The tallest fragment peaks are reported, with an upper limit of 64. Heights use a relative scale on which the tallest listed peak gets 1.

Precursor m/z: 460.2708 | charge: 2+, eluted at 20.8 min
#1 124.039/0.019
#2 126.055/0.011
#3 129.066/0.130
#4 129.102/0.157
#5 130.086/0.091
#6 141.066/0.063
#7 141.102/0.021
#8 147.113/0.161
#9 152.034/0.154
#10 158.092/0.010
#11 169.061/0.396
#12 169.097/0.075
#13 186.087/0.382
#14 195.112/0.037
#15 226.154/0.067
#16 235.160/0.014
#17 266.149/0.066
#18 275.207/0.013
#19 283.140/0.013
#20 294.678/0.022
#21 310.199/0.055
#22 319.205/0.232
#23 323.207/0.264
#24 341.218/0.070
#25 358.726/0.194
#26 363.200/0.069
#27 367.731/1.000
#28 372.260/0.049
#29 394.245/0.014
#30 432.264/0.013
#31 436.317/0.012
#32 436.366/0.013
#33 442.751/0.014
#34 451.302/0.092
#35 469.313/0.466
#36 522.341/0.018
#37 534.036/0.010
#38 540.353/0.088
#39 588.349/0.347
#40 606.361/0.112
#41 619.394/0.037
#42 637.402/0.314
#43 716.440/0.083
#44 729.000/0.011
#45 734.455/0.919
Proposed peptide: GQPPAPPKK (confident)
Formula: C42H70N12O11
Theoretical neutral mass: 918.5287 Da
Precursor error: -1.8 ppm
From protein: G protein-coupled receptor kinase 6 (GRK6, P43250)
Protein's organism: Homo sapiens
Peak annotations: y7^2 367.731, y7 734.455, y4 469.313, b2-17 169.061, b2 186.087, PPAPPK internal 588.349, y6 637.402, PPK internal 323.207, y6^2 319.205, y1 147.113, y1-18 129.102, y4-18 451.302, y1-17 130.086, y5 540.353, PA internal 169.097, PPAP internal 363.200, PK internal 226.154, PPA internal 266.149, y3 372.260, PP internal 195.112, PA-28 internal 141.102, y4^2 235.160, APPK internal 394.245, y2 275.207, b3 283.140, a2 158.092

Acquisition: Sample species: Homo sapiens. Digested with trypsin. Peptide fragmentation: HCD.